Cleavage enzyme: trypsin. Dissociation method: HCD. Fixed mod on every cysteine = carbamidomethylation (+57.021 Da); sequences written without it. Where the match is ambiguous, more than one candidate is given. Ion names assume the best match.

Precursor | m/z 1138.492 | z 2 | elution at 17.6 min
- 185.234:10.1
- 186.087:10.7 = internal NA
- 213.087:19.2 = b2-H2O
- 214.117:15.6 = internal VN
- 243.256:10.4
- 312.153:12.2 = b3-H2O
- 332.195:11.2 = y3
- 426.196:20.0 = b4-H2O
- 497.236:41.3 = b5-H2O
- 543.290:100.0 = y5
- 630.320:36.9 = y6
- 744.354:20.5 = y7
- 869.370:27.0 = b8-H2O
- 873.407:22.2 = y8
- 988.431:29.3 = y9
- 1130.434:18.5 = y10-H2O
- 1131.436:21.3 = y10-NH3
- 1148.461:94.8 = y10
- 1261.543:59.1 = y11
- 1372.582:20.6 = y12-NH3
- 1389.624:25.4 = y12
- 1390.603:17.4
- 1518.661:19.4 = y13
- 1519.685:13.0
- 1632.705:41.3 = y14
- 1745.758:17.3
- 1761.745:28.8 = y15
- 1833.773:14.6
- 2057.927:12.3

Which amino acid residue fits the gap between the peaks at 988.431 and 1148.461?
Spacing 160.030 -> cysteine (C) with carbamidomethylation, residue mass 160.031.

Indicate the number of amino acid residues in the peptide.
Residue count: 20.

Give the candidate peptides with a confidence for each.
ETVNAENEQICDENSPNNAK - secure

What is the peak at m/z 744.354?
The ion y7 gives the peak at m/z 744.354; it corresponds to the last 7 residues (NSPNNAK), charge 1+.

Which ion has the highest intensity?
For m/z 543.290, the assignment is y5: the last 5 residues (PNNAK), charge 1+.

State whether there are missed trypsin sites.
Zero missed sites.

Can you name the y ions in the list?
y3, y5, y6, y7, y8, y9, y10, y11, y12, y13, y14 and y15.